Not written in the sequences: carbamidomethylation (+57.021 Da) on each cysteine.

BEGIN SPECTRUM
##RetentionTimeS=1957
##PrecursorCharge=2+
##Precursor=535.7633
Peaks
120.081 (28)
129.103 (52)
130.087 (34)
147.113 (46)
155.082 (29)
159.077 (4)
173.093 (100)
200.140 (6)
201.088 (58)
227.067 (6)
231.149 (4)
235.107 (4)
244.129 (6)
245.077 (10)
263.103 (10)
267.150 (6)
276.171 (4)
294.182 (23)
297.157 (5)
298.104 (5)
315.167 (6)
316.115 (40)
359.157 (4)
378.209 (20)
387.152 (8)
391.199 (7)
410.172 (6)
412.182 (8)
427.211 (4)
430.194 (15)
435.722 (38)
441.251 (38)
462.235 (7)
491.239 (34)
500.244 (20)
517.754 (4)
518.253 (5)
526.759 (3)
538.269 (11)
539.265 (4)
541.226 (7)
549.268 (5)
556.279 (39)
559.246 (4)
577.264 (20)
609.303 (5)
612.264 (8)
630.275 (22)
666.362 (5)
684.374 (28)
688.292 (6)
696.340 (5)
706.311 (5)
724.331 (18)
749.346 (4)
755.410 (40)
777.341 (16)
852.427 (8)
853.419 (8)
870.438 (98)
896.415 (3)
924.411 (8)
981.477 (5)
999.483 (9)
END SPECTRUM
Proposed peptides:
  AEDAKDFFK - 99%
Modified residues: none
Chemical formula: C49H71N11O16
Monoisotopic mass: 1069.5080 Da
Error: +3.8 ppm
Intensity explained: 87%
Backbone bonds with an ion: 8 of 8
Taxon: Homo sapiens
Ion assignments: 120.081 [immonium F]; 129.103 [y1-H2O]; 130.087 [y1-NH3]; 147.113 [y1]; 173.093 [a2]; 200.140 [int(AK)]; 201.088 [b2]; 227.067 [int(ED-H2O)]; 235.107 [int(DF-CO)]; 244.129 [int(KD)]; 245.077 [int(ED)]; 263.103 [int(DF)]; 276.171 [y2-H2O]; 294.182 [y2]; 298.104 [b3-H2O]; 315.167 [int(DAK)]; 316.115 [b3]; 359.157 [a4]; 378.209 [y6(2+)]; 387.152 [b4]; 391.199 [int(KDF)]; 410.172 [int(DFF)]; 427.211 [y7-NH3(2+)]; 430.194 [int(DAKD)]; 435.722 [y7(2+)]; 441.251 [y3]; 462.235 [int(AKDF)]; 491.239 [y8-H2O(2+)]; 500.244 [y8(2+)]; 526.759 [precursor-H2O(2+)]; 538.269 [y4-H2O]; 556.279 [y4]; 612.264 [b6-H2O]; 630.275 [b6]; 666.362 [y5-H2O]; 684.374 [y5]; 749.346 [a7]; 755.410 [y6]; 777.341 [b7]; 852.427 [y7-H2O]; 853.419 [y7-NH3]; 870.438 [y7]; 896.415 [a8]; 924.411 [b8]; 981.477 [y8-H2O]; 999.483 [y8]

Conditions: Taxonomy: Homo sapiens. The method of fragmentation was HCD.